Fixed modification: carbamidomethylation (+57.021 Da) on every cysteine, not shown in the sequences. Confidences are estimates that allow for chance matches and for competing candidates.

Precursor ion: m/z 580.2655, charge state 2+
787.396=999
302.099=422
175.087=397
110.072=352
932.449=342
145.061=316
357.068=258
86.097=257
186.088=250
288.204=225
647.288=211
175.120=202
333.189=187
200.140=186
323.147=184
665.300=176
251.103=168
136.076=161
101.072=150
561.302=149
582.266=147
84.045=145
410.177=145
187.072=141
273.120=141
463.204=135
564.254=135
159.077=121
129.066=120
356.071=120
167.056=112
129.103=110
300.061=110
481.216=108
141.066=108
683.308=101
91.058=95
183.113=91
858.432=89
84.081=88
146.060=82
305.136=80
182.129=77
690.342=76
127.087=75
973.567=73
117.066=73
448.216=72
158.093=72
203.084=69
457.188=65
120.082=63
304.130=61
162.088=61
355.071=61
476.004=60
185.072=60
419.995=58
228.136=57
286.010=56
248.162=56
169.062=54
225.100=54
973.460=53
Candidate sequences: {"ADDAPELDGTR": "near certain, 99%"}
Modifications: none | Monoisotopic mass: 1158.5153 Da | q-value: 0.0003 | Residues whose order the peaks leave open: A1-D2, G9-T10
Annotated peaks:
84.045: Imm-E-H2O
86.097: Imm-L/I
158.093: y_1-NH3
159.077: a_2
169.062: b_2-H2O
175.120: y_1
187.072: b_2
302.099: b_3
333.189: y_3
448.216: y_4
561.302: y_5
690.342: y_6
787.396: y_7
858.432: y_8
973.460: y_9

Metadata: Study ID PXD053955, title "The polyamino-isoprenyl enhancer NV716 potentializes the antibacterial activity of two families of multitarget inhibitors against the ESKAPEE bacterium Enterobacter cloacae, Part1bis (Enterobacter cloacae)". The sample was prepared from Enterobacter cloacae. The sample: strain: ATCC 23355; material: cell lysate; extract: streptavidin enrichment of click-labelled proteins. Enzymatic digestion was performed using trypsin. Spectrometer: Q Exactive Plus. Fragments with a clear isotope pattern were recalculated as singly charged ions.